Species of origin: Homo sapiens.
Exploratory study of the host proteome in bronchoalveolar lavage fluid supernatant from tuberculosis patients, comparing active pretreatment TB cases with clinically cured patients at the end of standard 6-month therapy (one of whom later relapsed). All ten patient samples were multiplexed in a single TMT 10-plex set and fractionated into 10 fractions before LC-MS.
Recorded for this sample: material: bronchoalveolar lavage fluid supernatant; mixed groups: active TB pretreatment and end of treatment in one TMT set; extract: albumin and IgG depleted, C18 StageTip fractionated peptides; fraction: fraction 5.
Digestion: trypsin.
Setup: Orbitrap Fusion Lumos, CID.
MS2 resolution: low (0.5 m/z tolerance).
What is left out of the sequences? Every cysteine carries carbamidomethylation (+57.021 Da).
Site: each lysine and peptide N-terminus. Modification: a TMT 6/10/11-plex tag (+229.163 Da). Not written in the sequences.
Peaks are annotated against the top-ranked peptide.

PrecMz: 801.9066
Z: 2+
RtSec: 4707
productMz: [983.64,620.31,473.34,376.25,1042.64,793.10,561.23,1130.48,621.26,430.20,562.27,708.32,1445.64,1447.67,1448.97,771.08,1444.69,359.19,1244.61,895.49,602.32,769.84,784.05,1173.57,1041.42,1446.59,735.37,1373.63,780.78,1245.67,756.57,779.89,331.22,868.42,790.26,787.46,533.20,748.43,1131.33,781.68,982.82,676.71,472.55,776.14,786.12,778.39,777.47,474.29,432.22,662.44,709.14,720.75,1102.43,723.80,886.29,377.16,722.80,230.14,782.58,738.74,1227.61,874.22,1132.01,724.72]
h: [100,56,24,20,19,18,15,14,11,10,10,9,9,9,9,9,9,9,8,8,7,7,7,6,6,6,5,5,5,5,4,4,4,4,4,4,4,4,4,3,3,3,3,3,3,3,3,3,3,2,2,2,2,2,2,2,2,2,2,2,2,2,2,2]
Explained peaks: 376.25 -> y1 +K | 473.34 -> y2 +P | 620.31 -> y3 +F | 735.37 -> y4 +D | 895.49 -> y5 +C | 1042.64 -> y6 +F | 1173.57 -> y7 +M | 1244.61 -> y8 +A | 359.19 -> b1 +E | 430.20 -> b2 +A | 561.23 -> b3 +M | 708.32 -> b4 +F | 868.42 -> b5 +C | 983.64 -> b6 +D | 1130.48 -> b7 +F | 602.32 -> y3-H2O | 331.22 -> a1 | 533.20 -> a3 | 793.10 -> prec-H2O^2+ | 377.16 -> y1 isotope | 474.29 -> y2 isotope | 621.26 -> y3 isotope | 709.14 -> b4 isotope | 1131.33 -> b7 isotope | 1245.67 -> y8 isotope
Peptide: EAMFCDFPK, secure, 99%
Calculated mass: 1601.7988 Da
Error: -0.1 ppm
Matched intensity: 69%
Bond coverage: 8 of 8
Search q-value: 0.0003
Protein match: Complement factor H-related protein 2 (CFHR2, P36980)
Residues: 19-27
Taxon: Homo sapiens
Measured neutral mass: 1601.799 Da
Peptide ends: one end was not made by the enzyme
Order not shown by the fragments: none